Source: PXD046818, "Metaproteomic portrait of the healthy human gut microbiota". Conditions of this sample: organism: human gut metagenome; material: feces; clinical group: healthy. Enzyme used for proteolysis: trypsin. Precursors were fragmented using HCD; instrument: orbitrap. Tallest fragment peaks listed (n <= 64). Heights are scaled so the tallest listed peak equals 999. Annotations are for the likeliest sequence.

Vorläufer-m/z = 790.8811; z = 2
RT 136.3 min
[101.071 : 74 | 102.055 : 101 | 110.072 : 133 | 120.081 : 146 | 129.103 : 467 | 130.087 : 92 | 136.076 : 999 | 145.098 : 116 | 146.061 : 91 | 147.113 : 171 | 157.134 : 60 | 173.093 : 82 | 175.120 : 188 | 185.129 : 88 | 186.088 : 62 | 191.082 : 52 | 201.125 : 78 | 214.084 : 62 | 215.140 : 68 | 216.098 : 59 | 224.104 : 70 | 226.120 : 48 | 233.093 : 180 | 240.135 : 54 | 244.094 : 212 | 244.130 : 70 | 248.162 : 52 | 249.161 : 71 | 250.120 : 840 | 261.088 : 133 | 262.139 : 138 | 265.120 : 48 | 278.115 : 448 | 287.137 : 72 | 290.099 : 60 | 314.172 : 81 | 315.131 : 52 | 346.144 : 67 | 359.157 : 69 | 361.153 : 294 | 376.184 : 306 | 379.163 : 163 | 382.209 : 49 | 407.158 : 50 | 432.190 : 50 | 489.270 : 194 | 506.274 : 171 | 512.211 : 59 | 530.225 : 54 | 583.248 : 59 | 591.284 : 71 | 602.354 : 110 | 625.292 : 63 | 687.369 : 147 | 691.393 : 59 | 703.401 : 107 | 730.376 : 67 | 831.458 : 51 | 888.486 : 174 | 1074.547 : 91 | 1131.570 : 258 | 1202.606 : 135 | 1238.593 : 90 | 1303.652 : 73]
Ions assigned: 147.113 (y1) | 262.139 (y2) | 376.184 (y3) | 489.270 (y4) | 602.354 (y5) | 703.401 (y6) | 831.458 (y8) | 888.486 (y9) | 1074.547 (y11) | 1131.570 (y12) | 1202.606 (y13) | 1303.652 (y14) | 278.115 (b2) | 379.163 (b3) | 129.103 (y1-18) | 130.087 (y1-17) | 244.130 (y2-18) | 359.157 (y3-17) | 261.088 (b2-17) | 361.153 (b3-18) | 432.190 (b4-18) | 250.120 (a2) | 145.098 (TA-28 internal) | 173.093 (TA internal) | 186.088 (AGG internal) | 215.140 (TL internal) | 244.094 (GGE internal) | 265.120 (YT internal) | 287.137 (TAGG internal) | 315.131 (AGGE internal) | 102.055 (E immonium) | 136.076 (Y immonium)
Proposed sequence: NYTAGGEGGATLINDK, 99%
Elemental formula: C66H105N19O26; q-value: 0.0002; Observed mass: 1579.748 Da